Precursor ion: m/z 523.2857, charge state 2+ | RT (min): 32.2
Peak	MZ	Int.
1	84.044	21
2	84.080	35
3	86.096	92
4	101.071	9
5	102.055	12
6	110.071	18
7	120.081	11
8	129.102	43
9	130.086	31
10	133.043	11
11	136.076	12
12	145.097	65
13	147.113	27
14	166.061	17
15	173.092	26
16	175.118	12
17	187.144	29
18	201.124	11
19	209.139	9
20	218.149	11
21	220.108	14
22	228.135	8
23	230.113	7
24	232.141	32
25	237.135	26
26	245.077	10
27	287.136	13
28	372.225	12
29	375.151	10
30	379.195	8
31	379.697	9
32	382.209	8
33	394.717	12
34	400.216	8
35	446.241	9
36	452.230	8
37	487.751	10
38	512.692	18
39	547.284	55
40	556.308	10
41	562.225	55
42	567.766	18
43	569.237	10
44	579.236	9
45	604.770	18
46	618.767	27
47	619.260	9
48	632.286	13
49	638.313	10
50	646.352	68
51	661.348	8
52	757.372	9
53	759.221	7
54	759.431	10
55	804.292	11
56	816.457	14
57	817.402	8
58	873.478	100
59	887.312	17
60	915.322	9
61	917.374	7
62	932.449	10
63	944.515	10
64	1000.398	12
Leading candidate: TAGGLVTVDGR [confident, 99%]
Mods: none
Precursor error: +0.5 ppm
Intensity explained: 44%
Backbone bonds with an ion: 8 of 10
Organism: Toxoplasma gondii
Assignments: 86.10 [imm. L/I]; 145.10 [a2]; 173.09 [b2]; 175.12 [y1]; 201.12 [internal-VT]; 228.14 [internal-GGL]; 230.11 [b3]; 232.14 [y2]; 287.14 [b4]; 372.23 [a5]; 382.21 [b5-H2O]; 400.22 [b5]; 547.28 [y5]; 646.35 [y6]; 759.43 [y7]; 816.46 [y8]; 873.48 [y9]; 944.52 [y10]

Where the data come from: Taxon: Toxoplasma gondii ME49. Protein cleavage by trypsin. Note that the instrument was Orbitrap Eclipse.